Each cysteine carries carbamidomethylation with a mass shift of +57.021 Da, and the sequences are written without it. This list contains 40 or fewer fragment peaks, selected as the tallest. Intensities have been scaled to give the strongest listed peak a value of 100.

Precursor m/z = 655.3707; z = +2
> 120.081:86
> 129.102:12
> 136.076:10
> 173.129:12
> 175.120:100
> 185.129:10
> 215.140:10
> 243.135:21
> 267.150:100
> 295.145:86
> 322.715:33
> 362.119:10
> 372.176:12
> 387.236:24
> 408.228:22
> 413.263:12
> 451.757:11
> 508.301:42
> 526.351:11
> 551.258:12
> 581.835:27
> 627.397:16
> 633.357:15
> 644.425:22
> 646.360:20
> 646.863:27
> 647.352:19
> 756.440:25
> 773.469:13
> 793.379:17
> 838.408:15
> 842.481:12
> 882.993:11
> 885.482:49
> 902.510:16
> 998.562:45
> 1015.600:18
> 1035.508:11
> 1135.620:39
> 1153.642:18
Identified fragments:
120.081: immonium F
175.120: y1
215.140: int TL
243.135: int LE
267.150: a2
295.145: b2
322.715: y5 2+
372.176: int LEE
387.236: y6 2+
408.228: b3
413.263: y3-NH3
451.757: y7 2+
508.301: y8 2+
526.351: y4-NH3
581.835: y9 2+
627.397: y5-NH3
644.425: y5
646.360: p-H2O 2+
646.863: p-NH3 2+
756.440: y6-NH3
773.469: y6
885.482: y7-NH3
902.510: y7
998.562: y8-NH3
1015.600: y8
1135.620: b9
ID: FFLEETLVRR
Estimated confidence: very strong, 99%
Lower-ranked matches: none
Molecular formula: C61H96N16O16 | Calculated monoisotopic mass: 1308.7190 Da | Bond coverage: 6 of 9 | Neutral mass: 1308.727 Da | Stretches of unproven order: T6-R9

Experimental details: Sample source (organism): Homo sapiens. The peptides come from proteins digested with trypsin. Precursors were fragmented using HCD.